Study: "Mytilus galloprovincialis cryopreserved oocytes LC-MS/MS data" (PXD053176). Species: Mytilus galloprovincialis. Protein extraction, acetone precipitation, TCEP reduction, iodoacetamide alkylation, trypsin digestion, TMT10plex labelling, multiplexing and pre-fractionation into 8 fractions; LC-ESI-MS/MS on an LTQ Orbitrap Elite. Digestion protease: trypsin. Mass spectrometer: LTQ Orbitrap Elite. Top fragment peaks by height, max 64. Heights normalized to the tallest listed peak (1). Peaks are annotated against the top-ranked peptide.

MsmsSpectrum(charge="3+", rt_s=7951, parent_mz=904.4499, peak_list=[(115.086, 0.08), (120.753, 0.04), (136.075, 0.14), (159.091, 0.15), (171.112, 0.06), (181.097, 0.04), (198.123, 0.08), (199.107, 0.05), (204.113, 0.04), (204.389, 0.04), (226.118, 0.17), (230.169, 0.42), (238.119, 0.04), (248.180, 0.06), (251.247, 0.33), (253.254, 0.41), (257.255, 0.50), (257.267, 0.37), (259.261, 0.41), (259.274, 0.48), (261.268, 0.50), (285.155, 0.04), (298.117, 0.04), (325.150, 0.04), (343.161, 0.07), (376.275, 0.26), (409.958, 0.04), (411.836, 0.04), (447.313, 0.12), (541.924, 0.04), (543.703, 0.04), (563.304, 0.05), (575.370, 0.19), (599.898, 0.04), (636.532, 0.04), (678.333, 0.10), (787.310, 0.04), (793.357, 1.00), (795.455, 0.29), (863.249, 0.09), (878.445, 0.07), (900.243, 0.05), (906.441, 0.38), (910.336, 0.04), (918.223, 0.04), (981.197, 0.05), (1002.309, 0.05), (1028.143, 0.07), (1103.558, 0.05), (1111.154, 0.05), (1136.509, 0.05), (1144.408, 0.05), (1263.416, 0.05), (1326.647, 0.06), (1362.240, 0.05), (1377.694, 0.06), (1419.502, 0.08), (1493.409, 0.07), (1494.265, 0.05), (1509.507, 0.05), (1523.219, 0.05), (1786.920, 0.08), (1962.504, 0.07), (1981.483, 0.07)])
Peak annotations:
376.275 → y1 +K(+229.16)
447.313 → y2 +A
575.370 → y3 +Q
795.455 → y5 +GY
563.304 → b3 +(+229.16)-TTM
678.333 → b4 +D
793.357 → b5 +D
906.441 → b6 +L
878.445 → a6
343.161 → internal-PTGS
136.075 → Imm-Y
159.091 → Imm-W
230.169 → intact tag
Interpretation: (+229.16)-TTMDDLPQPTGSWQEGYQAK(+229.16)
Match probability: 90%
Elemental formula: C113[13C]8H185N27[15N]2O39S
Cleavages seen: 8 of 19
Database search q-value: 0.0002
Taxon: Mytilus galloprovincialis
Residues whose order the peaks leave open: T1-M3, P7-E15, G16-Y17